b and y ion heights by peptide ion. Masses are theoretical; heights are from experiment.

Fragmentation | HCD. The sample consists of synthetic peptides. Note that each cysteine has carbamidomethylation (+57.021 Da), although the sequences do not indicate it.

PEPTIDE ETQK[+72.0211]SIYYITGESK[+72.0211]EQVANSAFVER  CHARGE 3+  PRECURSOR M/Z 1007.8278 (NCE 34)
1. 175.119 = 26 "y1"
2. 304.162 = 19 "y2"
3. 359.156 = 2 "b3"
4. 403.230 = 19 "y3"
5. 543.261 = 1 "b8²⁺"
6. 550.298 = 21 "y4"
7. 559.272 = 9 "b4"
8. 621.336 = 13 "y5"
9. 646.304 = 5 "b5"
10. 708.367 = 20 "y6"
11. 759.388 = 5 "b6"
12. 822.410 = 42 "y7"
13. 893.448 = 100 "y8"
14. 922.452 = 10 "b7"
15. 992.516 = 42 "y9"
16. 1085.515 = 10 "b8"
17. 1120.575 = 39 "y10"
18. 1198.599 = 4 "b9"
19. 1249.617 = 39 "y11"
20. 1449.733 = 11 "y12"
21. 1536.765 = 13 "y13"
22. 1665.808 = 3 "y14"
23. 1722.829 = 6 "y15"
24. 1823.877 = 6 "y16"

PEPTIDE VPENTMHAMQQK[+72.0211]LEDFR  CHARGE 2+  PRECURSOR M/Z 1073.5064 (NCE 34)
1. 175.119 = 16 "y1"
2. 197.128 = 6 "b2"
3. 322.187 = 100 "y2"
4. 326.171 = 5 "b3"
5. 437.214 = 12 "y3"
6. 440.214 = 7 "b4"
7. 541.262 = 6 "b5"
8. 566.257 = 9 "y4"
9. 672.302 = 4 "b6"
10. 679.341 = 10 "y5"
11. 737.859 = 9 "y11²⁺"
12. 803.379 = 1 "y12²⁺"
13. 809.361 = 11 "b7"
14. 879.457 = 11 "y6"
15. 880.398 = 9 "b8"
16. 910.925 = 4 "y14²⁺"
17. 975.446 = 3 "y15²⁺"
18. 1007.516 = 10 "y7"
19. 1011.439 = 5 "b9"
20. 1023.972 = 18 "y16²⁺"
21. 1135.574 = 18 "y8"
22. 1139.497 = 4 "b10"
23. 1266.615 = 40 "y9"
24. 1337.652 = 51 "y10"
25. 1467.672 = 2 "b12"
26. 1474.711 = 42 "y11"
27. 1580.756 = 2 "b13"
28. 1605.751 = 11 "y12"
29. 1706.799 = 4 "y13"
30. 1820.842 = 3 "y14"
31. 1824.825 = 4 "b15"
32. 1949.884 = 3 "y15"

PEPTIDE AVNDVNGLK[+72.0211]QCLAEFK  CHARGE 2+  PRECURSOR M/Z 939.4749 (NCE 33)
1. 147.113 = 28 "y1"
2. 171.113 = 59 "b2"
3. 285.156 = 34 "b3"
4. 294.181 = 58 "y2"
5. 400.183 = 100 "b4"
6. 423.224 = 22 "y3"
7. 494.261 = 46 "y4"
8. 499.251 = 14 "b5"
9. 607.345 = 23 "y5"
10. 613.294 = 6 "b6"
11. 670.315 = 7 "b7"
12. 692.848 = 2 "b12²⁺"
13. 783.400 = 4 "b8"
14. 895.434 = 2 "y7"
15. 983.516 = 2 "b9"
16. 1265.656 = 22 "y10"

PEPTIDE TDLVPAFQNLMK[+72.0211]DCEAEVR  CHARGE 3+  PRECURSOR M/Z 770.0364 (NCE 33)
1. 175.119 = 33 "y1"
2. 217.082 = 63 "b2"
3. 274.187 = 29 "y2"
4. 330.166 = 100 "b3"
5. 403.230 = 8 "y3"
6. 429.234 = 14 "b4"
7. 474.267 = 16 "y4"
8. 597.324 = 3 "b6"
9. 603.310 = 9 "y5"

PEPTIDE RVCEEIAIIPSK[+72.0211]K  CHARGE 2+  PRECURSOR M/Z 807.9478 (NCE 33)
1. 147.113 = 9 "y1"
2. 256.177 = 1 "b2"
3. 347.229 = 29 "y2"
4. 434.261 = 13 "y3"
5. 531.314 = 100 "y4"
6. 644.398 = 13 "y5"
7. 757.482 = 1 "y6"
8. 828.519 = 1 "y7"
9. 941.603 = 1 "y8"

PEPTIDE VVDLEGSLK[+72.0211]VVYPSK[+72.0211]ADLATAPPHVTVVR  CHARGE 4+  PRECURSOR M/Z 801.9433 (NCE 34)
1. 175.119 = 16 "y1"
2. 199.144 = 11 "b2"
3. 274.187 = 3 "y2"
4. 314.171 = 14 "b3"
5. 355.719 = 4 "y6²⁺"
6. 373.256 = 2 "y3"
7. 383.224 = 3 "y11³⁺"
8. 404.245 = 3 "y7²⁺"
9. 427.255 = 2 "b4"
10. 452.772 = 29 "y8²⁺"
11. 474.303 = 12 "y4"
12. 488.290 = 7 "y9²⁺"
13. 507.279 = 6 "b9²⁺"
14. 556.298 = 5 "b5"
15. 556.814 = 3 "b10²⁺"
16. 573.372 = 9 "y5"
17. 611.007 = 7 "y17³⁺"
18. 613.319 = 2 "b6"
19. 665.362 = 5 "y18³⁺"
20. 688.388 = 9 "y13²⁺"
21. 700.351 = 6 "b7"
22. 807.484 = 17 "y7"
23. 813.435 = 11 "b8"
24. 823.965 = 2 "y15²⁺"
25. 867.481 = 3 "y16²⁺"
26. 904.536 = 100 "y8"
27. 915.498 = 4 "b16²⁺"
28. 916.007 = 17 "y17²⁺"
29. 975.573 = 22 "y9"
30. 997.539 = 13 "y18²⁺"
31. 1013.551 = 21 "b9"
32. 1076.621 = 33 "y10"
33. 1112.620 = 11 "b10"
34. 1147.658 = 27 "y11"
35. 1211.688 = 3 "b11"
36. 1260.742 = 9 "y12"
37. 1375.769 = 11 "y13"
38. 1446.806 = 11 "y14"

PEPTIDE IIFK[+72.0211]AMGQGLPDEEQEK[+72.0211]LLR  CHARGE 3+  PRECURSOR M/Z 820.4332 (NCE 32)
1. 175.119 = 45 "y1"
2. 227.175 = 27 "b2"
3. 288.203 = 31 "y2"
4. 374.244 = 2 "b3"
5. 401.287 = 10 "y3"
6. 417.233 = 20 "b7²⁺"
7. 481.262 = 12 "b8²⁺"
8. 601.403 = 18 "y4"
9. 616.312 = 11 "y9²⁺"
10. 645.397 = 12 "b5"
11. 664.838 = 49 "y10²⁺"
12. 721.380 = 9 "y11²⁺"
13. 730.446 = 29 "y5"
14. 776.438 = 17 "b6"
15. 833.459 = 4 "b7"
16. 858.504 = 20 "y6"
17. 1018.539 = 28 "b9"
18. 1116.589 = 4 "y8"
19. 1231.616 = 13 "y9"
20. 1328.669 = 100 "y10"

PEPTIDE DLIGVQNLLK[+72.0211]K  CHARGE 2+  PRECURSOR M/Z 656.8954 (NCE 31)
1. 147.113 = 60 "y1"
2. 229.118 = 100 "b2"
3. 342.202 = 12 "b3"
4. 347.229 = 40 "y2"
5. 399.224 = 18 "b4"
6. 408.253 = 11 "y6²⁺"
7. 457.787 = 3 "y7²⁺"
8. 460.313 = 22 "y3"
9. 486.298 = 3 "y8²⁺"
10. 498.292 = 3 "b5"
11. 542.840 = 10 "y9²⁺"
12. 573.397 = 8 "y4"
13. 687.440 = 4 "y5"
14. 815.499 = 31 "y6"
15. 914.567 = 9 "y7"
16. 971.588 = 73 "y8"
17. 1084.672 = 10 "y9"

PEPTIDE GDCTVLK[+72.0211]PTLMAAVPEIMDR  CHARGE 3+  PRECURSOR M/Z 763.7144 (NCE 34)
1. 173.056 = 3 "b2"
2. 175.119 = 29 "y1"
3. 380.687 = 14 "y6²⁺"
4. 534.270 = 13 "y4"
5. 663.313 = 11 "y5"
6. 760.366 = 100 "y6"
7. 859.434 = 13 "y7"
8. 930.471 = 22 "y8"
9. 1001.508 = 18 "y9"
10. 1132.549 = 12 "y10"
11. 1245.633 = 3 "y11"
12. 1443.733 = 9 "y13"

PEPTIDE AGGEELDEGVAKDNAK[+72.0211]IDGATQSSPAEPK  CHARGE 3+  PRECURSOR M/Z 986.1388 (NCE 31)
1. 129.066 = 11 "b2"
2. 147.113 = 53 "y1"
3. 186.087 = 24 "b3"
4. 244.166 = 100 "y2"
5. 271.153 = 6 "y5²⁺"
6. 315.130 = 31 "b4"
7. 373.208 = 21 "y3"
8. 422.214 = 12 "y8²⁺"
9. 444.173 = 30 "b5"
10. 444.245 = 23 "y4"
11. 472.738 = 5 "y9²⁺"
12. 541.298 = 44 "y5"
13. 557.257 = 8 "b6"
14. 628.330 = 36 "y6"
15. 672.284 = 10 "b7"
16. 693.313 = 22 "b14²⁺"
17. 715.362 = 42 "y7"
18. 786.399 = 23 "y15²⁺"
19. 801.326 = 2 "b8"
20. 858.348 = 7 "b9"
21. 900.934 = 29 "y17²⁺"
22. 944.468 = 8 "y9"
23. 1000.500 = 23 "y19²⁺"
24. 1028.453 = 2 "b11"
25. 1078.545 = 7 "y21²⁺"
26. 1143.066 = 35 "y22²⁺"
27. 1165.043 = 6 "b23²⁺"
28. 1187.554 = 40 "y12"
29. 1200.580 = 5 "y23²⁺"
30. 1257.122 = 4 "y24²⁺"
31. 1292.604 = 3 "b26²⁺"
32. 1385.618 = 3 "b14"
33. 1414.675 = 3 "y27²⁺"

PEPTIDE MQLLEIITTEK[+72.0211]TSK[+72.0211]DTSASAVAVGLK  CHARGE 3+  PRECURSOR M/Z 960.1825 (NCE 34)
1. 147.113 = 71 "y1"
2. 260.106 = 100 "b2"
3. 317.218 = 93 "y3"
4. 373.190 = 89 "b3"
5. 416.287 = 35 "y4"
6. 487.324 = 53 "y5"
7. 586.392 = 28 "y6"
8. 615.317 = 43 "b5"
9. 728.401 = 56 "b6"
10. 744.461 = 36 "y8"
11. 815.499 = 37 "y9"
12. 902.531 = 49 "y10"
13. 1003.578 = 66 "y11"
14. 1111.559 = 26 "b19²⁺"
15. 1118.605 = 63 "y12"
16. 1318.721 = 49 "y13"
17. 1405.753 = 90 "y14"
18. 1506.801 = 23 "y15"

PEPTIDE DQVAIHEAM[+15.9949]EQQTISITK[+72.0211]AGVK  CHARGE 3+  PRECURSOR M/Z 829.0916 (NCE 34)
1. 147.113 = 32 "y1"
2. 244.093 = 79 "b2"
3. 303.203 = 13 "y3"
4. 343.161 = 32 "b3"
5. 374.240 = 19 "y4"
6. 414.198 = 23 "b4"
7. 506.232 = 9 "b9²⁺"
8. 574.356 = 15 "y5"
9. 675.404 = 41 "y6"
10. 788.488 = 21 "y7"
11. 811.427 = 10 "y14²⁺"
12. 864.421 = 14 "b8"
13. 875.520 = 100 "y8"
14. 988.604 = 34 "y9"
15. 1011.456 = 20 "b9"
16. 1089.651 = 32 "y10"
17. 1140.499 = 18 "b10"
18. 1217.710 = 11 "y11"
19. 1268.558 = 26 "b11"

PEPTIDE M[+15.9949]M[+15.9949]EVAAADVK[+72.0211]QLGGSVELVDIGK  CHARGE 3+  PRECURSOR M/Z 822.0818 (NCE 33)
1. 147.113 = 15 "y1"
2. 204.134 = 33 "y2"
3. 295.078 = 15 "b2"
4. 317.218 = 20 "y3"
5. 424.121 = 19 "b3"
6. 432.245 = 49 "y4"
7. 523.189 = 40 "b4"
8. 531.314 = 17 "y5"
9. 575.760 = 18 "b10²⁺"
10. 594.226 = 29 "b5"
11. 644.398 = 12 "y6"
12. 665.263 = 28 "b6"
13. 696.331 = 7 "b12²⁺"
14. 736.300 = 21 "b7"
15. 773.440 = 17 "y7"
16. 851.327 = 43 "b8"
17. 872.509 = 12 "y8"
18. 950.396 = 52 "b9"
19. 959.541 = 10 "y9"
20. 1016.562 = 26 "y10"
21. 1073.584 = 100 "y11"
22. 1150.512 = 11 "b10"
23. 1186.668 = 36 "y12"
24. 1278.570 = 3 "b11"
25. 1314.726 = 13 "y13"
26. 1514.842 = 4 "y14"

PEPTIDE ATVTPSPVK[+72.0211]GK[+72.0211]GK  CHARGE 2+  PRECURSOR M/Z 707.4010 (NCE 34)
1. 147.113 = 8 "y1"
2. 173.092 = 14 "b2"
3. 204.134 = 14 "y2"
4. 272.160 = 4 "b3"
5. 373.208 = 18 "b4"
6. 404.250 = 3 "y3"
7. 429.258 = 20 "y7²⁺"
8. 461.272 = 19 "y4"
9. 472.774 = 9 "y8²⁺"
10. 521.301 = 23 "y9²⁺"
11. 571.824 = 12 "y10²⁺"
12. 661.388 = 18 "y5"
13. 760.456 = 3 "y6"
14. 857.509 = 48 "y7"
15. 944.541 = 19 "y8"
16. 1041.594 = 100 "y9"
17. 1142.642 = 16 "y10"
18. 1241.710 = 3 "y11"